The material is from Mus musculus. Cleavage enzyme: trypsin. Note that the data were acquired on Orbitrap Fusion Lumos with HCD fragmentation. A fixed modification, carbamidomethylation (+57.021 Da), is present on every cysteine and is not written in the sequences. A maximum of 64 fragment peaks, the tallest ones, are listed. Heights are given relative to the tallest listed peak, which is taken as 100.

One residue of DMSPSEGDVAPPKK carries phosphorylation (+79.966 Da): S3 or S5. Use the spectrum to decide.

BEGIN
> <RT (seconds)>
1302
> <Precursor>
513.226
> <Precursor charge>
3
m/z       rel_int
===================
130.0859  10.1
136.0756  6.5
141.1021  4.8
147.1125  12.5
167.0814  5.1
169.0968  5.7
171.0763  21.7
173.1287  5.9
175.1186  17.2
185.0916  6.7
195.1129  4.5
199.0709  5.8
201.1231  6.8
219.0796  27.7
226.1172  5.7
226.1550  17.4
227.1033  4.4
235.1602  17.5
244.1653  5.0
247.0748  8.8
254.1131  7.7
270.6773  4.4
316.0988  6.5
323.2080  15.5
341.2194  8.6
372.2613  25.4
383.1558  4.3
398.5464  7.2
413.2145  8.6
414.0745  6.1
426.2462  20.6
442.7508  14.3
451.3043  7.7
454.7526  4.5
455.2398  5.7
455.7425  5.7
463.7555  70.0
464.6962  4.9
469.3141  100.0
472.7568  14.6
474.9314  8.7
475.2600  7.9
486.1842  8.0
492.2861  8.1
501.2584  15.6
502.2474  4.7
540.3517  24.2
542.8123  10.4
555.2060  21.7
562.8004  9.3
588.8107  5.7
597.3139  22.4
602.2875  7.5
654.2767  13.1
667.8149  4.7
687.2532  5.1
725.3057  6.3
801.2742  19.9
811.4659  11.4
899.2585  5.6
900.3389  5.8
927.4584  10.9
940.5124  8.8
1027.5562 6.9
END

When tested against b3 at 414.0745, y11(2+) at 562.8004 and y10 at 1027.5562, the placement at S3 holds and the placement at S5 does not. It sits on S3: DMS(ph)PSEGDVAPPKK.

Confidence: 0.98
Fragment assignments:
y1: 147.1125
y3: 372.2613
y4: 469.3141
y4(2+): 235.1602
y5: 540.3517
y5(2+): 270.6773
y8: 811.4659
y9: 940.5124
y10: 1027.5562
y11(2+): 562.8004
b2: 247.0748
b3: 414.0745
b8: 899.2585
y1-NH3: 130.0859
y4-H2O: 451.3043
y12-H3PO4(2+): 597.3139
b3-H3PO4: 316.0988
b8-H3PO4: 801.2742
b9-H3PO4: 900.3389
a2: 219.0796
internal-AP-CO: 141.1021
internal-PS-H2O: 167.0814
internal-AP: 169.0968
internal-PS: 185.0916
internal-PP: 195.1129
internal-PK: 226.1550
internal-PPK: 323.2080
internal-PSEGD: 486.1842